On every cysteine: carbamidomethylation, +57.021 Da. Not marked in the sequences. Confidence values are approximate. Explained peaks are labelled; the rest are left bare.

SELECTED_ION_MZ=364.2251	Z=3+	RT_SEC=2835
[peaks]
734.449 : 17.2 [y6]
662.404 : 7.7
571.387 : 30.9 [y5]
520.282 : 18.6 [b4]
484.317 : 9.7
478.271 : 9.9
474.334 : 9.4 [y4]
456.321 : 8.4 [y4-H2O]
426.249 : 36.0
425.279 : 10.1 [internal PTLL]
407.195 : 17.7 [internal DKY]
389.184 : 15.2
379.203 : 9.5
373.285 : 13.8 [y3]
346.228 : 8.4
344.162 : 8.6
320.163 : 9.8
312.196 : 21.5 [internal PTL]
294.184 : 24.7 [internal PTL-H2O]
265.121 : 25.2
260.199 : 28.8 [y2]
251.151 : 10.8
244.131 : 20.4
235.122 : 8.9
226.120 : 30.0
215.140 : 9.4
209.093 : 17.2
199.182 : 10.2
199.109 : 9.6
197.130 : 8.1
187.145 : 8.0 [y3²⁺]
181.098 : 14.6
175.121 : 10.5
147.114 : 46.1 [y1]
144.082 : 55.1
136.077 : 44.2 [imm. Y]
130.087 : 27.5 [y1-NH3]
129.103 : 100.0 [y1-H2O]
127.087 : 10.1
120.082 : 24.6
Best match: LDKYPTLLK, firm, 99%
Modifications: none
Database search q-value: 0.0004
Protein: Rho guanine nucleotide exchange factor 7 (ARHGEF7, Q14155)
Protein positions: 410-418
Species: Homo sapiens
Measured neutral mass: 1089.653 Da

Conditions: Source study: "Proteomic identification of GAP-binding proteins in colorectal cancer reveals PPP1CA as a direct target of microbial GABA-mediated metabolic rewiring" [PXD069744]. Taxon: Homo sapiens. Sample conditions: strain: RKO; material: cell lysate; health: colorectal cancer; treatment: glyceraldehyde 3-phosphate. Proteolysis: trypsin. Mass spectrometer: Orbitrap Fusion Lumos. Fragmentation method: HCD.